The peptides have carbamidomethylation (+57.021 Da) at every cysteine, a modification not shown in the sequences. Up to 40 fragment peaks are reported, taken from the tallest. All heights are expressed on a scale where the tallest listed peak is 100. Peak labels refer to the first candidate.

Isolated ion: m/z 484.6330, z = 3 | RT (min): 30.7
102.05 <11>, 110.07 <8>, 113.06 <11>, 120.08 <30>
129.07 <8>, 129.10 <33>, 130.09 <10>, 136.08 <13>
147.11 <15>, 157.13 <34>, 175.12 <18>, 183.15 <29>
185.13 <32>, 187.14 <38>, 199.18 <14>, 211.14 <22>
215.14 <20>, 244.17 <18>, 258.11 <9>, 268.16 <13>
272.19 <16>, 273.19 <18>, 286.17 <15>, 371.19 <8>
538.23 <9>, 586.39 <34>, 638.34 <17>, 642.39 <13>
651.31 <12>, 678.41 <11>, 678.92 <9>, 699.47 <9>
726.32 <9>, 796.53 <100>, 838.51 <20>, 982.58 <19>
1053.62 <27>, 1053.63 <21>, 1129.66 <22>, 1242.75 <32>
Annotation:
ion	m/z
y7	796.53
int. TL-CO	187.14
y5	586.39
a2	157.13
y1-H2O	129.10
b2	185.13
int. PL-CO	183.15
int. PL	211.14
y10	1053.63
int. TL	215.14
y9	982.58
y2	244.17
b7-H2O	638.34
b3	286.17
y1	147.11
b3-H2O	268.16
E immonium	102.05
y1-NH3	130.09
int. AGE	258.11
y6	699.47
int. AG	129.07
int. LAGE	371.19
Putative IDs: {"IATLAGEPLTLKPK": "99%"}
Mods: none | Chemical formula: C67H118N16O19 | Mass error: +0.9 ppm | Share of listed intensity explained: 64% | Neutral mass: 1450.877 Da | Residues whose order the peaks leave open: I1-A2, G6-E7, T10-K12

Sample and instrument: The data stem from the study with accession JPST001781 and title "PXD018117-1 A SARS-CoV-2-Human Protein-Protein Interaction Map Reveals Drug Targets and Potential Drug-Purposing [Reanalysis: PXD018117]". enzyme=trypsin. Recorded on Q Exactive Plus.